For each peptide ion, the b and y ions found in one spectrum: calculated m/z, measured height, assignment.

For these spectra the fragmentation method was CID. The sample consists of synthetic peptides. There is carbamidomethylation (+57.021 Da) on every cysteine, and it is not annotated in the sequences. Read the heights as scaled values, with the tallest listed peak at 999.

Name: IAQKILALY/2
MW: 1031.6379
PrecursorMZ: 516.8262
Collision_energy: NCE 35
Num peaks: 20
182.081 360 y1
185.128 180 b2
295.165 240 y2
313.187 50 b3
360.736 20 y6²⁺
366.202 340 y3
369.747 50 b7²⁺
424.766 220 y7²⁺
426.289 280 b8²⁺
441.282 40 b4
460.284 30 y8²⁺
479.286 60 y4
554.366 100 b5
592.370 40 y5
667.450 749 b6
720.465 150 y6
738.487 450 b7
848.524 330 y7
851.571 999 b8
919.561 60 y8

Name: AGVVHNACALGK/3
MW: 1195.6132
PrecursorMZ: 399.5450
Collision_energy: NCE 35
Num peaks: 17
129.066 40 b2
204.134 20 y2
228.134 40 b3
274.647 10 y5²⁺
317.218 40 y3
325.174 20 b7²⁺
367.187 10 y7²⁺
388.255 80 y4
405.190 20 b8²⁺
435.716 150 y8²⁺
440.708 20 b9²⁺
485.250 779 y9²⁺
534.785 889 y10²⁺
548.286 50 y5
563.295 999 y11²⁺
619.323 10 y6
733.366 30 y7

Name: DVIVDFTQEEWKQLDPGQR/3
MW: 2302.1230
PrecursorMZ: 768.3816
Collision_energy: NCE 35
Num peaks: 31
328.187 120 b3
427.255 60 b4
457.252 450 y4
471.262 40 y8²⁺
542.282 40 b5
564.301 60 y9²⁺
572.279 300 y5
628.823 40 y10²⁺
685.363 90 y6
689.350 50 b6
693.344 70 y11²⁺
745.862 60 b12²⁺
757.373 70 y12²⁺
790.398 40 b7
807.897 140 y13²⁺
809.891 160 b13²⁺
813.421 50 y7
866.433 430 b14²⁺
881.431 110 y14²⁺
918.457 30 b8
923.947 290 b15²⁺
938.945 839 y15²⁺
941.516 20 y8
972.473 40 b16²⁺
988.479 999 y16²⁺
1045.021 639 y17²⁺
1047.499 30 b9
1065.013 40 b18²⁺
1176.542 30 b10
1362.621 60 b11
1490.716 10 b12

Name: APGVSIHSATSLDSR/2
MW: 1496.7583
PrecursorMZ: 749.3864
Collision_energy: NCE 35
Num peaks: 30
226.119 50 b3
262.151 529 y2
325.187 70 b4
377.178 50 y3
412.219 30 b5
487.239 120 y9²⁺
490.262 40 y4
525.303 80 b6
543.781 40 y10²⁺
561.301 10 b12²⁺
577.294 120 y5
587.297 160 y11²⁺
618.815 20 b13²⁺
636.831 130 y12²⁺
662.362 250 b7
665.341 839 y13²⁺
678.342 230 y6
713.868 410 y14²⁺
820.431 80 b9
836.411 739 y8
921.479 70 b10
973.470 999 y9
1008.511 30 b11
1086.554 200 y10
1121.595 50 b12
1173.586 460 y11
1236.622 769 b13
1272.654 40 y12
1323.654 20 b14
1329.676 70 y13

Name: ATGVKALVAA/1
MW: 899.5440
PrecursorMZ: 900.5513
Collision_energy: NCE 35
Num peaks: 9
329.182 20 b4
457.277 30 b5
528.314 110 b6
572.377 20 y6
641.398 250 b7
671.445 10 y7
728.466 30 y8
740.466 999 b8
811.504 739 b9

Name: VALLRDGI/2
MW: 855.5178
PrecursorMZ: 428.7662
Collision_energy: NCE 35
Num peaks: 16
171.113 360 b2
189.123 10 y2
284.197 160 b3
304.150 30 y3
334.708 10 b6²⁺
343.713 440 y6²⁺
363.219 30 b7²⁺
379.232 40 y7²⁺
397.281 70 b4
460.251 220 y4
553.382 60 b5
573.336 450 y5
668.409 40 b6
686.420 999 y6
725.430 50 b7
757.457 140 y7

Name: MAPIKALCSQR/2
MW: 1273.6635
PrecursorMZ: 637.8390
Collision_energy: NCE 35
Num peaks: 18
300.138 30 b3
390.210 20 y3
413.222 20 b4
431.732 110 y7²⁺
488.274 20 y8²⁺
536.800 999 y9²⁺
541.317 10 b5
550.240 80 y4
550.783 30 b10²⁺
572.319 100 y10²⁺
612.354 40 b6
663.324 120 y5
725.438 30 b7
734.361 290 y6
862.456 150 y7
885.469 10 b8
975.540 30 y8
1072.593 50 y9

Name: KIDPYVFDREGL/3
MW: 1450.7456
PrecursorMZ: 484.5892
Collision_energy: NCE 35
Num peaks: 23
189.123 20 y2
242.186 10 b2
295.151 90 y5²⁺
309.168 60 b5²⁺
318.166 20 y3
357.213 30 b3
358.703 470 b6²⁺
368.685 999 y6²⁺
418.219 240 y7²⁺
432.237 200 b7²⁺
454.266 70 b4
474.267 50 y4
548.277 20 y9²⁺
567.801 90 b9²⁺
589.294 340 y5
605.791 20 y10²⁺
617.329 759 b5
632.322 180 b10²⁺
660.833 410 b11²⁺
662.333 100 y11²⁺
716.398 589 b6
736.362 819 y6
835.431 60 y7